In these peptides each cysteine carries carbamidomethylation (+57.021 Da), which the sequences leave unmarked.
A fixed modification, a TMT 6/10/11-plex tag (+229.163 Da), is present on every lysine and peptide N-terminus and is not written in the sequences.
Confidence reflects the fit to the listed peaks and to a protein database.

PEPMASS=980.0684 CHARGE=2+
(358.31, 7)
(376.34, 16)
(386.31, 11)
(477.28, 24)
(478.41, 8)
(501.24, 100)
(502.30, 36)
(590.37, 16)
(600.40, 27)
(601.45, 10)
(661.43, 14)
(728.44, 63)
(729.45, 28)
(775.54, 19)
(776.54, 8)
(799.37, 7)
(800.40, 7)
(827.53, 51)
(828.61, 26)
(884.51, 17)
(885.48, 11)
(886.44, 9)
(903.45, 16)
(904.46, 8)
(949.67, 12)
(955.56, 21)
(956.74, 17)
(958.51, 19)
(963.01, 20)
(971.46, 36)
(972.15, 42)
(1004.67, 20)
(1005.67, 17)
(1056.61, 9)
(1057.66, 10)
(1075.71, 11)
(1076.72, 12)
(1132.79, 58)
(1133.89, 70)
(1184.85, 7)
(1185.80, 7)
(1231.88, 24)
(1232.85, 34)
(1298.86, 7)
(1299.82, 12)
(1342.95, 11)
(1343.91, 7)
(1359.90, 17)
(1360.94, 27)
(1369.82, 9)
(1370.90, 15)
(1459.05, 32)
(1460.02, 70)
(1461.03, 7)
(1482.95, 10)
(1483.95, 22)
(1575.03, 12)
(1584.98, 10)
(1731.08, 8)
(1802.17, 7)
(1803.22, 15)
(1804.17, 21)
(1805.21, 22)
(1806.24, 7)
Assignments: 501.24 b_3, 728.44 b_5, 1132.79 y_9, 827.53 b_6, 502.30 b_3 isotope, 971.46 precursor-H2O++, 1459.05 y_12, 729.45 b_5 isotope, 600.40 b_4, 828.61 b_6 isotope, 477.28 y_2, 1231.88 y_10, 955.56 b_8, 1004.67 y_7, 775.54 y_5, 884.51 b_7, 1359.90 y_11, 903.45 y_6, 376.34 y_1, 590.37 y_3, 661.43 y_4, 1075.71 y_8, 885.48 b_7 isotope, 386.31 b_2, 601.45 b_4 isotope, 1482.95 b_13, 1057.66 y_8-H2O, 1056.61 b_9, 1369.82 b_12, 904.46 y_6 isotope, 776.54 y_5 isotope, 478.41 y_2 isotope, 1298.86 b_11, 1184.85 b_10
Candidate: GVDVQVGATQNALTK, probability 99%
Mods: only the fixed ones
Molecular formula: C79[13C]8H149N21[15N]2O27
Calculated mass: 1958.1202 Da
Precursor error: +1.0 ppm
Explained intensity: 59%
Backbone bonds with an ion: 13 of 14

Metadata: The material is from Paratrimastix pyriformis. The sample: material: cells; tmt channels: differential centrifugation subcellular fractions (LOPIT). Digestion was done with trypsin. The fragmentation method was CID, and the measurements were made on Orbitrap Fusion. Low-resolution MS/MS; allow 0.5 m/z on fragment masses.